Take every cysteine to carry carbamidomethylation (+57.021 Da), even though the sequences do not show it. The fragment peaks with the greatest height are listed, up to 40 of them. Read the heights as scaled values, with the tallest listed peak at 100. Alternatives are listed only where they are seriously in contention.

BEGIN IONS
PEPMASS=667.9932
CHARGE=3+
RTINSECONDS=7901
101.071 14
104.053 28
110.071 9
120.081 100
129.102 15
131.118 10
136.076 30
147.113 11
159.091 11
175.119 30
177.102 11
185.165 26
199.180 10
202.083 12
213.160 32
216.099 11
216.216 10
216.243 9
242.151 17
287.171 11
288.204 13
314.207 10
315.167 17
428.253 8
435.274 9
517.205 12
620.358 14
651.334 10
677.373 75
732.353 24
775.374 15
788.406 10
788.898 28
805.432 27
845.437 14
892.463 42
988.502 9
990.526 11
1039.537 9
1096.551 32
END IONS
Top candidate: LQQGYNAMGFSQGGQFLR
Probability: 0.99
Modifications: none
Theoretical neutral mass: 2000.9527 Da
Share of listed intensity explained: 60%
Bonds covered: 11 of 17
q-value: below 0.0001
Protein match: Palmitoyl-protein thioesterase 1 (PPT1, P50897)
Neutral mass: 2000.958 Da
Order not shown by the fragments: L1-Q2, Q3-A7, G14-Q15
Matched peaks:
- 101.071: imm Q
- 104.053: imm M
- 120.081: imm F
- 136.076: imm Y
- 175.119: y1
- 216.099: int. SQ
- 242.151: b2
- 288.204: y2
- 435.274: y3
- 620.358: y5
- 677.373: y6
- 775.374: b7
- 788.406: y7-NH3
- 805.432: y7
- 892.463: y8
- 1039.537: y9
- 1096.551: y10

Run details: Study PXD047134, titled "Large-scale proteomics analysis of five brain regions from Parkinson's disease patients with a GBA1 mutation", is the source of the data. The analysed material came from Homo sapiens. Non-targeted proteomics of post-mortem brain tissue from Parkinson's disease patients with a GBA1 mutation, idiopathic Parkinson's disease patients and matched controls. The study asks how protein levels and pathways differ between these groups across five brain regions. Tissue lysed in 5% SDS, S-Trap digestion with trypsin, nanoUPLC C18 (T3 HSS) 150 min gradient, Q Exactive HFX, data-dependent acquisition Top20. Proteolysis: trypsin. Fragment ions were generated by HCD.